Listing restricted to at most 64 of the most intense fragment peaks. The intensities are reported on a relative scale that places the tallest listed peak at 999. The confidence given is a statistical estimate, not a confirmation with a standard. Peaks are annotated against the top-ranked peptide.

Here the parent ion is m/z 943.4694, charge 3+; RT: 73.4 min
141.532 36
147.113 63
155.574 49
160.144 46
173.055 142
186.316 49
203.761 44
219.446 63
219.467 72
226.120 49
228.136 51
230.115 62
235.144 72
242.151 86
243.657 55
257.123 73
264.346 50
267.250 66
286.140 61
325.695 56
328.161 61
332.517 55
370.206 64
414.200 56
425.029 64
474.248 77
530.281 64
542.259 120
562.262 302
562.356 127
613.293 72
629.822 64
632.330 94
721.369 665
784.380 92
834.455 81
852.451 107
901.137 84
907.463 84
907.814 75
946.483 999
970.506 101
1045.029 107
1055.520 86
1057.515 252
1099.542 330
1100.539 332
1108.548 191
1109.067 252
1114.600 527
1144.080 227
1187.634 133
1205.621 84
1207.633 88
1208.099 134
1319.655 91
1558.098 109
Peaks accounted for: 147.113 -> y1, 721.369 -> y6, 946.483 -> y8, 1187.634 -> y10, 1108.548 -> y19²⁺, 1144.080 -> y20²⁺, 1208.099 -> y21²⁺, 173.055 -> b1, 286.140 -> b2, 414.200 -> b3, 542.259 -> b4, 613.293 -> b5, 1099.542 -> b9, 1057.515 -> y9-NH3, 1319.655 -> y23-H2O²⁺, 226.120 -> QP internal, 230.115 -> QT internal, 242.151 -> LQ internal, 257.123 -> QQ internal, 328.161 -> QQA internal, 370.206 -> LQQ internal, 1100.539 -> b9 13C
Putative IDs:
1) [+43.0058]-ELQQAQTTRPESTQIQPQPGFC[+57.0215]IK - high
Chemical formula: C120H194N36O41S
Monoisotopic mass: 2827.3923 Da
Precursor mass error: -2.1 ppm
Matched intensity: 55%
Protein match: PIH1 domain-containing protein 1 (PIH1D1, Q9NWS0)
Organism: Homo sapiens
Observed mass: 2827.386 Da

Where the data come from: Sampled organism(s): Homo sapiens. Sample details: strain: NB4; material: cells; medium: RPMI-1640; method: label-free nanoLC-MS/MS, Q Exactive, Top10 HCD. Digestion: trypsin. Fragmentation = HCD.